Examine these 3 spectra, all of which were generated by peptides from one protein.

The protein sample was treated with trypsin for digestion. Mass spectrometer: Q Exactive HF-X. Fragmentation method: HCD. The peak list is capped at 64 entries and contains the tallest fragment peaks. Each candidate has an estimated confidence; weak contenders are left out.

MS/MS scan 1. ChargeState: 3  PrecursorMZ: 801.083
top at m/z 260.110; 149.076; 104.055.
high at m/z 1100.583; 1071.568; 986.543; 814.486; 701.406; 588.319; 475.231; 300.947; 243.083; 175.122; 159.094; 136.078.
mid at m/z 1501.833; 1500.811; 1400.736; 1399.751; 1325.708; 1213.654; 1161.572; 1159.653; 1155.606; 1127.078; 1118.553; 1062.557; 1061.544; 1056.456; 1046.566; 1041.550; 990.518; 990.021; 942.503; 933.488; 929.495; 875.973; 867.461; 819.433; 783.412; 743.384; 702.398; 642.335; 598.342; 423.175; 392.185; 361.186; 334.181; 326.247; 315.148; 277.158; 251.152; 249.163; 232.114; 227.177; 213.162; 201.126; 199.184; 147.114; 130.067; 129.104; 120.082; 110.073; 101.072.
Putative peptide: MQYIDIHTWLNGDLLLNADR, probability 99%
Fragment assignments:
Q immonium 101.07
M immonium 104.06
H immonium 110.07
Y immonium 136.08
W immonium 159.09
y1 175.12
internal-LL-CO 199.18
internal-LL 227.18
a2 232.11
b2-NH3 243.08
internal-YI-CO 249.16
internal-IH 251.15
b2 260.11
internal-YI 277.16
y3 361.19
internal-YID 392.19
b3 423.18
y4 475.23
y5 588.32
y11-H2O++ 598.34
b10-H2O++ 642.34
y6 701.41
y7 814.49
y14++ 819.43
y15-NH3++ 867.46
y15++ 875.97
y16++ 933.49
y9 986.54
y17++ 990.02
y17++ M+1 990.52
y18-H2O++ 1062.56
y18++ 1071.57
y10 1100.58
y19-NH3++ 1127.08
y11 1213.65
y12 1399.75
y13 1500.81

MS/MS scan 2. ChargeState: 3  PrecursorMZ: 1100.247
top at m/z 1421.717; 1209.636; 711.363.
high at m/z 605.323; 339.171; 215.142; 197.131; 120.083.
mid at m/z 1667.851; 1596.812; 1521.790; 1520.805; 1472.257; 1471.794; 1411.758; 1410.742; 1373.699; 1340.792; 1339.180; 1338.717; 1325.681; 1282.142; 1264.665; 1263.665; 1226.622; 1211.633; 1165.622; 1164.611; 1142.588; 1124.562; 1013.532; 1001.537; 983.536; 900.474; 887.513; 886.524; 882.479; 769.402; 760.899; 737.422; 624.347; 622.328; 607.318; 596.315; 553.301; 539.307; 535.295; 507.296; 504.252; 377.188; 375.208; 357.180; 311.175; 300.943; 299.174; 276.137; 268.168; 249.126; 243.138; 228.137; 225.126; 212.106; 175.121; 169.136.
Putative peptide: EINPVALQNYLTFQFVPDPETLTENIHR, probability 99%
Fragment assignments:
F immonium 120.08
internal-PV-CO 169.14
y1 175.12
internal-PV 197.13
internal-NP 212.11
a2 215.14
b2-H2O 225.13
internal-IN 228.14
b2 243.14
internal-TF 249.13
internal-PVA 268.17
internal-FQ 276.14
internal-NPV 311.18
b3-H2O 339.17
b3 357.18
internal-QFV 375.21
internal-TFQ 377.19
b5-H2O 535.30
y4 539.31
b5 553.30
y10-H2O++ 596.32
y10++ 605.32
b6-NH3 607.32
b6 624.35
y12++ 711.36
b7 737.42
y13++ 760.90
y6 769.40
y7 882.48
y8 983.54
y17-H2O++ 1013.53
b10-H2O 1124.56
b10 1142.59
y10 1209.64
b12-H2O 1338.72
y23++ 1373.70
y12 1421.72
y25++ 1471.79
y13 1520.81
y14 1667.85

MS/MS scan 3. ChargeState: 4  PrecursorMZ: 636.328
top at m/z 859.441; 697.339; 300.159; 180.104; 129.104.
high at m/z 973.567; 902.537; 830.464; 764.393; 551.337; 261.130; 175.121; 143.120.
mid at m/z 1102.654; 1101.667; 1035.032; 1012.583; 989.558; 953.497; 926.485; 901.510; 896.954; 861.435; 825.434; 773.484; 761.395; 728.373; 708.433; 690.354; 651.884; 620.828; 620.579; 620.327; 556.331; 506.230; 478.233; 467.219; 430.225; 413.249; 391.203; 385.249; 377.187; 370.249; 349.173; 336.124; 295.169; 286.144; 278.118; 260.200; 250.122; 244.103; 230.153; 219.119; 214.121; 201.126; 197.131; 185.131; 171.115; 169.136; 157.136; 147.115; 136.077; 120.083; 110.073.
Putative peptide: LM[Oxidation]VNYLAGHPYQNVTKPFYDR, probability 99%
Fragment assignments:
H immonium 110.07
F immonium 120.08
Y immonium 136.08
y1 175.12
b2-CH4SO 197.13
b2 261.13
y5++ 349.17
internal-VNY 377.19
internal-NYL 391.20
parent-CH4SO++++ 620.33
parent-CH4SO++++ M+1 620.58
parent-CH4SO++++ M+2 620.83
y17+++ 690.35
y5 697.34
y18+++ 728.37
y19+++ 761.40
y12++ 764.39
y6 825.43
b15++ 859.44
y14++ 861.44
y15++ 896.95
y7 926.49
y16++ 953.50
y17++ 1035.03
Likely also present: GIKAEEISALIK (2+, m/z 636.39): y1 147.12, b2 171.12, y2 260.20, b4 370.25, y7 773.48, y8 902.54, y9 973.57, b10 1012.58, y10 1101.67

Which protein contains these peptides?
asparagine synthase (glutamine-hydrolyzing) (asnB, A0AAW9JPU1, Carnobacterium maltaromaticum).

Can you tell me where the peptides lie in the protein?
EINPVALQNYLTFQFVPDPETLTENIHR (176-203), LMVNYLAGHPYQNVTKPFYDR (439-459), MQYIDIHTWLNGDLLLNADR (469-488).

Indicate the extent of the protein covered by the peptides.
Coverage: 69 of 631 residues, 11%.